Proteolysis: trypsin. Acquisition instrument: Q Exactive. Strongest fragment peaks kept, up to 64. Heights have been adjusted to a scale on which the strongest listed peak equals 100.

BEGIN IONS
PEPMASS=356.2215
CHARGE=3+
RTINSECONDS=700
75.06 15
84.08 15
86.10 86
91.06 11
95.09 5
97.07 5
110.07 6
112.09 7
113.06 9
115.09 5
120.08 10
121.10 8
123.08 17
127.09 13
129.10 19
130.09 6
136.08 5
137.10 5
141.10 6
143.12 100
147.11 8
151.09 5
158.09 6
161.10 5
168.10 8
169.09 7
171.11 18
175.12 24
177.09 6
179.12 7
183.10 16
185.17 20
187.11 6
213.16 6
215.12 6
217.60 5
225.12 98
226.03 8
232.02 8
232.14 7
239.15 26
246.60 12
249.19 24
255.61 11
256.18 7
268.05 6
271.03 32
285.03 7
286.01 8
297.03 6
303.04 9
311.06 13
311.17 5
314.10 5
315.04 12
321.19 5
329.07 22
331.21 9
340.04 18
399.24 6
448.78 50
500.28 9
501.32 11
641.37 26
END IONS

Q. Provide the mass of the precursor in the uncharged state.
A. 1065.643 Da, which is the difference m/z − 1.00728 multiplied by 3.

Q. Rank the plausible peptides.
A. GIVRPNVVGR, 99%

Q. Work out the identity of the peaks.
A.
| m/z | ion |
|---|---|
| 86.10 | L/I immonium |
| 112.09 | R-NH3 immonium |
| 143.12 | a2 |
| 158.09 | y1-NH3 |
| 171.11 | b2 |
| 175.12 | y1 |
| 215.12 | y2-NH3 |
| 232.14 | y2 |
| 311.17 | int PNV |
| 321.19 | y6²⁺ |
| 331.21 | y3 |
| 399.24 | y7²⁺ |
| 448.78 | y8²⁺ |
| 641.37 | y6 |

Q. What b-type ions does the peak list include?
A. b2.